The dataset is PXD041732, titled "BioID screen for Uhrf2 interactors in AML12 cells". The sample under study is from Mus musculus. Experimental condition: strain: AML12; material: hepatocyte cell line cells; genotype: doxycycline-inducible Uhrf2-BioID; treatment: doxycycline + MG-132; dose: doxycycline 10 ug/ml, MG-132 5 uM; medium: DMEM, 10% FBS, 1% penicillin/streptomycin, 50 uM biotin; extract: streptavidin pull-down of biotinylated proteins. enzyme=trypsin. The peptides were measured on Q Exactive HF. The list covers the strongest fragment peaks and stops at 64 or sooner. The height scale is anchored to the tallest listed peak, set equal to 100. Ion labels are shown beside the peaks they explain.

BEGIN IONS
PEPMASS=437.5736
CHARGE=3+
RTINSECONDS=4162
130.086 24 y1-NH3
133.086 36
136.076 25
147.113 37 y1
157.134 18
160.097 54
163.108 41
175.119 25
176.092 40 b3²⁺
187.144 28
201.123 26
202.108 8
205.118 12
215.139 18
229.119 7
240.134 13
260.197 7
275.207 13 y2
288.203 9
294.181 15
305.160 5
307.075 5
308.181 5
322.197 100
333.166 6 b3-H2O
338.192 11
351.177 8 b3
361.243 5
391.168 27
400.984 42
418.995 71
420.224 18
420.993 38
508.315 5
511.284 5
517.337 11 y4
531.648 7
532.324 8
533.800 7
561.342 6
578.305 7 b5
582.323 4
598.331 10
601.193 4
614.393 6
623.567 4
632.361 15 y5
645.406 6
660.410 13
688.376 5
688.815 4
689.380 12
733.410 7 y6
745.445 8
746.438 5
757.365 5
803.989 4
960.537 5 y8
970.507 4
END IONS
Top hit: NVHNITDLEKK (prob. 0.99)
Mods: none
Theoretical neutral mass: 1309.6990 Da
Matched intensity: 18%
Protein: Proliferation marker protein Ki-67 (Mki67, E9PVX6)
Residues: 786-796
Species: Mus musculus
Observed mass: 1309.699 Da